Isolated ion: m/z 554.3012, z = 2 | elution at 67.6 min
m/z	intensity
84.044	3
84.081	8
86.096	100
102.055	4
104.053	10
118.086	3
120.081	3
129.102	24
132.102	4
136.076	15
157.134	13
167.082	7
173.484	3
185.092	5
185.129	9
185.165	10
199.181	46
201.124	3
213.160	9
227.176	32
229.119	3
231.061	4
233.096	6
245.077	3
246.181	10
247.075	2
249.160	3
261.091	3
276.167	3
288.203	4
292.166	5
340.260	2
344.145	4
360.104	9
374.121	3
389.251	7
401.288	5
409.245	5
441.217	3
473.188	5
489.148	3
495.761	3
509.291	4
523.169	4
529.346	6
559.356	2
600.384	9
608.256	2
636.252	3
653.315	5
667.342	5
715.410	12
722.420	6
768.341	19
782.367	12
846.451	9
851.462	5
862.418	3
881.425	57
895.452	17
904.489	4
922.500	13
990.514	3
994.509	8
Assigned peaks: 118.086 [y1], 246.181 [y2], 409.245 [y3], 653.315 [y5], 768.341 [y6], 881.425 [y7], 441.217 [y7^2+], 994.509 [y8], 227.176 [b2], 340.260 [b3], 862.418 [b7], 990.514 [b8], 495.761 [b8^2+], 199.181 [a2], 201.124 [int ID-28], 229.119 [int ID], 231.061 [int DD], 245.077 [int DE], 292.166 [int YK], 344.145 [int IDD], 360.104 [int DDE], 473.188 [int IDDE], 523.169 [int DDEY], 84.044 [imm E-18], 84.081 [imm K-17], 86.096 [imm L/I], 102.055 [imm E], 136.076 [imm Y]
Sequences that fit:
* LLIDDEYKV (0.99)
Mods: none
Chemical formula: C51H82N10O17
Mass error: +1.7 ppm
Explained intensity: 60%
Species: Homo sapiens
Likely interfering peptide: EMMDAQLRL (2+, m/z 553.77): 132.102 [y1], 261.091 [b2], 288.203 [y2], 401.288 [y3], 529.346 [y4], 600.384 [y5], 715.410 [y6], 846.451 [y7]

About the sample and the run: Biological source: Homo sapiens. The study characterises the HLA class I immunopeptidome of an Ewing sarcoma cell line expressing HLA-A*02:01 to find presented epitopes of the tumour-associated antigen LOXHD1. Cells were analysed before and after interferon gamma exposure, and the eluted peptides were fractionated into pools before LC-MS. The sample: run type: fraction series; strain: SK-N-MC expressing HLA-A*02:01; material: cells; health: Ewing sarcoma; treatment: interferon gamma; dose: 100 IU/mL; time: 24 h; extract: HLA class I peptides (bb7.2 immunoprecipitation); fraction: 2. Was there a digestion step? No, the peptides were measured without protease treatment. The mass spectrometer used was Orbitrap Fusion, with HCD as the fragmentation method.